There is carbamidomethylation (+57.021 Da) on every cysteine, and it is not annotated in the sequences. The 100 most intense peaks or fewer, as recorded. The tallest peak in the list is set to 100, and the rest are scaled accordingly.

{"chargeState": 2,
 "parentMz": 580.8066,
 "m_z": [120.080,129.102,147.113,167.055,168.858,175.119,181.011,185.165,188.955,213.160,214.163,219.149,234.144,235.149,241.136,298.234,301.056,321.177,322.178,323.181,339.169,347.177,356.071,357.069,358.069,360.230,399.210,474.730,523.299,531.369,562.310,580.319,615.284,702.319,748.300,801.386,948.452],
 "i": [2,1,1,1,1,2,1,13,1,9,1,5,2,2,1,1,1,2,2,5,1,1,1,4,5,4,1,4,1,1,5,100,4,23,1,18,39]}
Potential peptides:
1) VIFVSSESHR - 99%
Chemical formula: C51H81N15O16; Calculated mass: 1159.5986 Da; Error: +0.1 ppm; Cleavages seen: 6 of 9; Organism: Trichoplusia ni; Measured neutral mass: 1159.599 Da
Fragment ions: 120.080 [F immonium]; 175.119 [y1]; 185.165 [a2]; 213.160 [b2]; 214.163 [b2 isotope]; 360.230 [b3]; 399.210 [y3]; 474.730 [y8++]; 615.284 [y5]; 702.319 [y6]; 801.386 [y7]; 948.452 [y8]

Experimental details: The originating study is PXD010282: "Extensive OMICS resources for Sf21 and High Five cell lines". The study's record names Spodoptera frugiperda and Trichoplusia ni. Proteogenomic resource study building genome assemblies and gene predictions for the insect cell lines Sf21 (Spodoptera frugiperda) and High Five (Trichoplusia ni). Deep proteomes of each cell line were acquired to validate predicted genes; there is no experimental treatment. Conditions of this sample: strain: High Five; material: cells; extract: tryptic peptides, high pH reversed-phase prefractionated; method: MaxQuant Andromeda peak list, HCD FTMS. Protease used: trypsin. The peak lists were processed by MaxQuant, which moves fragments of known charge to their 1+ m/z.